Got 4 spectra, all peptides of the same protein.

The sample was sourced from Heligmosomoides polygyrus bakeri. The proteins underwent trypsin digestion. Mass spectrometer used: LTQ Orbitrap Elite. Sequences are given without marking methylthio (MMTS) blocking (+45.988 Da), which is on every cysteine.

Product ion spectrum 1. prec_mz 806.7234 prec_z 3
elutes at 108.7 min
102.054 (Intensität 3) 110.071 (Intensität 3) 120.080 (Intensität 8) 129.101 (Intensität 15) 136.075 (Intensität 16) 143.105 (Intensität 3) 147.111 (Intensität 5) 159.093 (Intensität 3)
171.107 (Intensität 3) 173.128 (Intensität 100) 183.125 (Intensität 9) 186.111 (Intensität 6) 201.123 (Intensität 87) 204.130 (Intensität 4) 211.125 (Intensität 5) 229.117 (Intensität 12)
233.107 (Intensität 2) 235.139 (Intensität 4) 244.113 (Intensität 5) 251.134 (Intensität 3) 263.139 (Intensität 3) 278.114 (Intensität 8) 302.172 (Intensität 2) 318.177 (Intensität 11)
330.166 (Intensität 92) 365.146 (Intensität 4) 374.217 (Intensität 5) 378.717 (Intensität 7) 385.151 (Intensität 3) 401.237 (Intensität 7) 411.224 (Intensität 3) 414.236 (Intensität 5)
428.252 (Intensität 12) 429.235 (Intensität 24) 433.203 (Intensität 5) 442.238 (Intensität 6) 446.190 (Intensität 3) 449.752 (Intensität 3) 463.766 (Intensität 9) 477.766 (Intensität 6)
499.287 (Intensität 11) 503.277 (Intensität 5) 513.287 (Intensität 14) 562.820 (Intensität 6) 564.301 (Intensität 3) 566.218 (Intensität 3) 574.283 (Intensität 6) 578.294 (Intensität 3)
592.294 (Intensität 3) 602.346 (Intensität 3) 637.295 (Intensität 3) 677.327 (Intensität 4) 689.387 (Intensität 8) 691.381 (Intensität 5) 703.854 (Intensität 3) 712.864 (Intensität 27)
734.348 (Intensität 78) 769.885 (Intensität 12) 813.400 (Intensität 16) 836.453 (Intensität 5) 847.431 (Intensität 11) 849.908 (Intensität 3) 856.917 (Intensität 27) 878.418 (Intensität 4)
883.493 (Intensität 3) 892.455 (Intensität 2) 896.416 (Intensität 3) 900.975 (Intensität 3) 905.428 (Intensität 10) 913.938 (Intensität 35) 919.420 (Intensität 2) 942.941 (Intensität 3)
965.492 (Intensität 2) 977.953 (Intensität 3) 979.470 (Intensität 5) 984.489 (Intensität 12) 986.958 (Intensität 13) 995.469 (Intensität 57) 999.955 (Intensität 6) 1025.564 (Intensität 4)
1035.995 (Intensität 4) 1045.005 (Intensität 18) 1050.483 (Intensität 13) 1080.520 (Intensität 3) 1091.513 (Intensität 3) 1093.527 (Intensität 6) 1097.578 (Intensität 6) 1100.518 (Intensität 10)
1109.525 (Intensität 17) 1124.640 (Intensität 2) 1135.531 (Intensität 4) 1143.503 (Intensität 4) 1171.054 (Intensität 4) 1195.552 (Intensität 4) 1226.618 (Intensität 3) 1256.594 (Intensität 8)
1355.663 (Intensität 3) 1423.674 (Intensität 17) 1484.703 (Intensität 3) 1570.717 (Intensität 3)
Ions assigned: 173.128 = a2; 330.166 = b3; 201.123 = b2; 734.348 = y7; 995.469 = y18 2+; 913.938 = y17 2+; 712.864 = y13 2+; 856.917 = y16 2+; 429.235 = b4; 1045.005 = y19 2+; 1109.525 = y20 2+; 813.400 = y15 2+; 136.075 = immonium Y; 986.958 = y18-NH3 2+; 229.117 = int(EV); 769.885 = y14 2+; 984.489 = y9; 318.177 = y3; 847.431 = y8; 905.428 = y17-NH3 2+; 1100.518 = y20-H2O 2+; 120.080 = immonium F; 278.114 = int(YN); 401.237 = a4; 574.283 = b5-H2O; 1097.578 = y10; 147.111 = y1; 691.381 = int(PTEIHI); 433.203 = y4; 1035.995 = y19-H2O 2+; 365.146 = int(YNS); 102.054 = immonium E; 263.139 = int(VY); 592.294 = b5; 110.071 = immonium H; 564.301 = a5; 703.854 = y13-H2O 2+; 1226.618 = y11; 637.295 = y6; 578.294 = int(PTEIH); 411.224 = b4-H2O; 302.172 = a3
Ranking:
#1 SIEVYNSSNPTEIHIPGFDNGK	high, 99%

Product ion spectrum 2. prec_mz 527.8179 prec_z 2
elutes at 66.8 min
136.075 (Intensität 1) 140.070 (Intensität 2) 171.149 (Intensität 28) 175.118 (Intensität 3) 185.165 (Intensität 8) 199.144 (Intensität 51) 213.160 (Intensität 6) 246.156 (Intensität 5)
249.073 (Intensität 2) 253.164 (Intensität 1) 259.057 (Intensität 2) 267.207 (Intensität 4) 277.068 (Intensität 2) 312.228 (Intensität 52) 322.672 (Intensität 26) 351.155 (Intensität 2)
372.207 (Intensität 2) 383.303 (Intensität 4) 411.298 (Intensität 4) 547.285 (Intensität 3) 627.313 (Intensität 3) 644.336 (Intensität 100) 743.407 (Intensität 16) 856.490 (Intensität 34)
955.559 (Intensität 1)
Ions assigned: 644.336 = y6; 312.228 = b3; 199.144 = b2; 856.490 = y8; 171.149 = a2; 322.672 = y6 2+; 743.407 = y7; 185.165 = int(VL-CO); 213.160 = int(VL); 246.156 = y2; 383.303 = a4; 411.298 = b4; 175.118 = y1; 547.285 = y5; 627.313 = y6-NH3; 372.207 = y7 2+; 955.559 = y9
Ranking:
#1 VVLVPTAEAR	high, 99%

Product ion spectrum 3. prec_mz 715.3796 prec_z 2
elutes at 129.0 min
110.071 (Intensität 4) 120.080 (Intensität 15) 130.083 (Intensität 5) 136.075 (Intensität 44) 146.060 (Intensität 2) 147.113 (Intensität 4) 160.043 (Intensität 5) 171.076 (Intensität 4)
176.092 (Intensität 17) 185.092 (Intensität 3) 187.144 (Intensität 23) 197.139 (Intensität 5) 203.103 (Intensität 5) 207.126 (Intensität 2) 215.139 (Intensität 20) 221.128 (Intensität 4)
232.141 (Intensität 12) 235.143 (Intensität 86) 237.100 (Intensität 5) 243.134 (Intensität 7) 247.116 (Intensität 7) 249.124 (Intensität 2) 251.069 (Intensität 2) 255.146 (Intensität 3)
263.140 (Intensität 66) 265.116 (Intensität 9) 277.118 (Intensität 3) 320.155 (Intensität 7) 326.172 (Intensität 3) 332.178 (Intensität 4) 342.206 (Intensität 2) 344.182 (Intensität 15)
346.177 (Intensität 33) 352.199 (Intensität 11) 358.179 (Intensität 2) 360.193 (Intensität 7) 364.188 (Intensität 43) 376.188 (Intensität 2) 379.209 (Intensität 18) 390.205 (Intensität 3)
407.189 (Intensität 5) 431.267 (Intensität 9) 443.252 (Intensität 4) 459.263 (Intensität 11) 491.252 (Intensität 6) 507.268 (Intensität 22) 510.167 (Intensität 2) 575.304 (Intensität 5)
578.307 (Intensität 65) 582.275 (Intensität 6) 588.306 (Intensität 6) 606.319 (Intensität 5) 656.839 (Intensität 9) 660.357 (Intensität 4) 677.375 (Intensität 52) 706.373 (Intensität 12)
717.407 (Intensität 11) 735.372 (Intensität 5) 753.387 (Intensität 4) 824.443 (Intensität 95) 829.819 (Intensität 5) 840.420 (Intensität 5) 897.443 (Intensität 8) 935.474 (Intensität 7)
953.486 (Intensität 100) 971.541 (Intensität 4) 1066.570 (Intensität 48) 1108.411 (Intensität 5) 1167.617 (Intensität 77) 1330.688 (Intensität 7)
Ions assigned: 953.486 = y8; 824.443 = y7; 235.143 = a2; 1167.617 = y10; 263.140 = b2; 578.307 = y5; 677.375 = y6; 1066.570 = y9; 136.075 = immonium Y; 364.188 = b3; 346.177 = b3-H2O; 187.144 = int(TL-CO); 507.268 = y4; 215.139 = int(TL); 379.209 = y3; 120.080 = immonium F; 344.182 = int(TLE); 706.373 = prec-H2O 2+; 232.141 = y2; 459.263 = b4-H2O; 656.839 = y11-H2O 2+; 243.134 = int(LE); 1330.688 = y11; 935.474 = y8-H2O; 588.306 = b5-H2O; 491.252 = int(TLEF); 606.319 = b5; 735.372 = b6-H2O; 575.304 = y10-H2O 2+; 753.387 = b6; 326.172 = int(TLE-H2O); 390.205 = int(LEF); 277.118 = int(EF); 376.188 = int(EFV); 358.179 = int(EFV-H2O); 249.124 = int(EF-CO)
Ranking:
#1 VYTLEFVAQFGR	high, 99%

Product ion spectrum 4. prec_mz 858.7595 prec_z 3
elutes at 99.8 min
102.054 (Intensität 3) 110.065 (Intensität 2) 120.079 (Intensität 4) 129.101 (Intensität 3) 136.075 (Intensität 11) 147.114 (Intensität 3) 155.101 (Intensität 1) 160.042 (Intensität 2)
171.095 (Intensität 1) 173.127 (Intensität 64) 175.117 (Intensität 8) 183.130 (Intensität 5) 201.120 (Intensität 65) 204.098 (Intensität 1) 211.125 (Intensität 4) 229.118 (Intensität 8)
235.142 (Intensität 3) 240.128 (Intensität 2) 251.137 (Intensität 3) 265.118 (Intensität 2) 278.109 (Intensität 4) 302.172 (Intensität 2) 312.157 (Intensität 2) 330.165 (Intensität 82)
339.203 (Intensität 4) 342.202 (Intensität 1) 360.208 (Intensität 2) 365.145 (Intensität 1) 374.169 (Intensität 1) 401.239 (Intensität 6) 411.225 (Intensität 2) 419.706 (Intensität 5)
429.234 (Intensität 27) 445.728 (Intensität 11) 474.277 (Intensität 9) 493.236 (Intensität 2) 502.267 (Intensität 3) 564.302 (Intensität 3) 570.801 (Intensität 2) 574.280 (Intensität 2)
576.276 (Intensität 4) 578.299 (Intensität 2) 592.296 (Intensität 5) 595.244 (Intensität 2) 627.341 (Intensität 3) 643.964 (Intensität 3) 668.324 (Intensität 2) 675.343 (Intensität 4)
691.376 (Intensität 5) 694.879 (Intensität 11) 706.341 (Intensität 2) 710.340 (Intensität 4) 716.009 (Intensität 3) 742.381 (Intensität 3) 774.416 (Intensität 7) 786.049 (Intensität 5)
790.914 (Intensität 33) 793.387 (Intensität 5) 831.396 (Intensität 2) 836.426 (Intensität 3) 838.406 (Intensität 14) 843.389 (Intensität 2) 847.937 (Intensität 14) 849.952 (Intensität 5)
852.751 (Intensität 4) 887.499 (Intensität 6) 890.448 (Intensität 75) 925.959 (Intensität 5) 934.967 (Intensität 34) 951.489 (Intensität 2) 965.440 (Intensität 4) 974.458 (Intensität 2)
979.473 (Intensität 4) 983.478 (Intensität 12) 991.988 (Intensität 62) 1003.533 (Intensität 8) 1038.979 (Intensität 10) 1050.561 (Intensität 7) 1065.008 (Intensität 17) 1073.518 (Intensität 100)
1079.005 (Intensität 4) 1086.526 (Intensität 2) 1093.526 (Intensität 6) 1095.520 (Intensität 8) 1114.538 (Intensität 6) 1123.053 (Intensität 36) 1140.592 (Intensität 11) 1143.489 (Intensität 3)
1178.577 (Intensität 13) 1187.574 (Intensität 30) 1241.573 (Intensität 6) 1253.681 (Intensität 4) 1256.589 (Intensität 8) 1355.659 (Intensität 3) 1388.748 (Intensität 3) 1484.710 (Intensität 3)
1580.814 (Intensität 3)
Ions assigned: 1073.518 = y19 2+; 330.165 = b3; 890.448 = y8; 201.120 = b2; 173.127 = a2; 991.988 = y18 2+; 1123.053 = y20 2+; 934.967 = y17 2+; 790.914 = y14 2+; 1187.574 = y21 2+; 429.234 = b4; 1065.008 = y19-NH3 2+; 847.937 = y15 2+; 1178.577 = y21-H2O 2+; 983.478 = y18-NH3 2+; 1140.592 = y10; 445.728 = y8 2+; 136.075 = immonium Y; 474.277 = y4; 229.118 = int(EV); 1003.533 = y9; 175.117 = y1; 401.239 = a4; 1114.538 = y20-NH3 2+; 691.376 = int(PTEIHI); 592.296 = b5; 925.959 = y17-H2O 2+; 120.079 = immonium F; 1253.681 = y11; 852.751 = prec-H2O 3+; 564.302 = a5; 1580.814 = y14; 742.381 = y13 2+; 502.267 = y9 2+; 102.054 = immonium E; 627.341 = y11 2+; 312.157 = b3-H2O; 411.225 = b4-H2O; 570.801 = y10 2+; 706.341 = b6; 302.172 = a3; 342.202 = int(IEV); 365.145 = int(YNS)
Ranking:
#1 SIEVYNSSNPTEIHIPGFDNGKR	high, 99%

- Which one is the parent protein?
  Galectin (HPBE_LOCUS24839, A0A183GQ70).

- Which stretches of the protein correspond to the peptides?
  SIEVYNSSNPTEIHIPGFDNGK (10-31), SIEVYNSSNPTEIHIPGFDNGKR (10-32), VVLVPTAEAR (35-44), VYTLEFVAQFGR (76-87).

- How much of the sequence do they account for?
  The peptides include 45 of the 126 residues of the protein (36%).